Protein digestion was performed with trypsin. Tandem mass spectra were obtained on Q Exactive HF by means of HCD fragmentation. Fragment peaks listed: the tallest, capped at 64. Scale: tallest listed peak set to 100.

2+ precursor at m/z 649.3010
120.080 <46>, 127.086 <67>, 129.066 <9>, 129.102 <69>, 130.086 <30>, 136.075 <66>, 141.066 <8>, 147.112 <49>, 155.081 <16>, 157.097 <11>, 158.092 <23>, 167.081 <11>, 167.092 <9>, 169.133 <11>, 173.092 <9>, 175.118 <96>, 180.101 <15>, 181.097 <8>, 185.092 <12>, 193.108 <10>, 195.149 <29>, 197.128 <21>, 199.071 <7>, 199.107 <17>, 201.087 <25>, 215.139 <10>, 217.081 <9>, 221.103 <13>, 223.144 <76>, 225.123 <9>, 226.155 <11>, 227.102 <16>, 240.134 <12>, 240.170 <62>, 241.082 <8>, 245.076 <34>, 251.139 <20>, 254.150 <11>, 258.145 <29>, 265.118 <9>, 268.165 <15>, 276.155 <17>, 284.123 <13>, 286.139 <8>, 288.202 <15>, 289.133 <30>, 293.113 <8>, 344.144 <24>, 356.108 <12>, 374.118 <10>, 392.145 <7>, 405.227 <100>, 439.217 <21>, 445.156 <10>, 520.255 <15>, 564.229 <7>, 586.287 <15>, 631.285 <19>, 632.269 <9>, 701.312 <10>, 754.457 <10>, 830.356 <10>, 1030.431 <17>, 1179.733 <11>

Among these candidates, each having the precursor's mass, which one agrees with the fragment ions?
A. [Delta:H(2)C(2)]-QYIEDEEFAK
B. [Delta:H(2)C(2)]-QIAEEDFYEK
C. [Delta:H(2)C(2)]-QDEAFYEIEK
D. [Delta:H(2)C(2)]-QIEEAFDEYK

Option B. How many b and y ions does each candidate match? 2 for A, 9 for B, 3 for C and 6 for D.

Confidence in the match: 0.90
Matched peaks: 120.080: imm(F) | 127.086: a1 | 129.102: y1-H2O | 130.086: y1-NH3 | 136.075: imm(Y) | 147.112: y1 | 155.081: b1 | 240.170: a2 | 251.139: b2-NH3 | 258.145: y2-H2O | 268.165: b2 | 276.155: y2 | 356.108: EED-H2O internal | 374.118: EED internal | 392.145: EDF internal | 439.217: y3 | 445.156: AEED internal | 586.287: y4 | 701.312: y5 | 830.356: y6 | 1030.431: y8